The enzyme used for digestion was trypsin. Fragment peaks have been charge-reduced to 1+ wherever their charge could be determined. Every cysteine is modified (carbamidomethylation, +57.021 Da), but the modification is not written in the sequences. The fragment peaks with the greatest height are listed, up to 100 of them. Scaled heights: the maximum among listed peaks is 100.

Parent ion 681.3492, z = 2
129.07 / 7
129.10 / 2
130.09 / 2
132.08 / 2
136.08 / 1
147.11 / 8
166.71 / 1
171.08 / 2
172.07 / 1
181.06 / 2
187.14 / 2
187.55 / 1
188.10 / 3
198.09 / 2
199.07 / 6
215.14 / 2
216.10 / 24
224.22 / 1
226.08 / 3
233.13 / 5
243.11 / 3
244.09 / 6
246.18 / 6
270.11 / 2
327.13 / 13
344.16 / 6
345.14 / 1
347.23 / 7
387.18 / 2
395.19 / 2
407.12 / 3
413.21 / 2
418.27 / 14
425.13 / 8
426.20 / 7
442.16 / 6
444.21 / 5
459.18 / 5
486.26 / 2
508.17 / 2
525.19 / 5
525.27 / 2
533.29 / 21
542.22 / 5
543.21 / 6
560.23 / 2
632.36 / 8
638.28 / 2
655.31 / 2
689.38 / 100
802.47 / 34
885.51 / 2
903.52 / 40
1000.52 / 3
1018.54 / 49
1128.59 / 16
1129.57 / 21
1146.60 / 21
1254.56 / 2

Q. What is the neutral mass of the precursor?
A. Neutral mass: 1360.684 Da; formula: (m/z − 1.00728) × 2.

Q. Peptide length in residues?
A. 13 residues.

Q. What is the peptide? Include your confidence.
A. TNQDTIGVDATVK
How sure: confident

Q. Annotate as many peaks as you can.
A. 147.11 y1, 246.18 y2, 347.23 y3, 418.27 y4, 533.29 y5, 632.36 y6, 689.38 y7, 802.47 y8, 903.52 y9, 1018.54 y10, 1146.60 y11, 216.10 b2, 344.16 b3, 459.18 b4, 560.23 b5, 129.10 y1-18, 130.09 y1-17, 885.51 y9-18, 1000.52 y10-18, 1128.59 y11-18, 1129.57 y11-17, 198.09 b2-18, 199.07 b2-17, 327.13 b3-17, 442.16 b4-17, 542.22 b5-18, 543.21 b5-17, 655.31 b6-18, 188.10 a2, 187.14 internal TI-28, 215.14 internal TI, 243.11 internal NQ, 244.09 internal QD, 345.14 internal QDT

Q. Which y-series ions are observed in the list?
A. y1, y2, y3, y4, y5, y6, y7, y8, y9, y10 and y11.

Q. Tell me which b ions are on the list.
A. b2, b3, b4 and b5.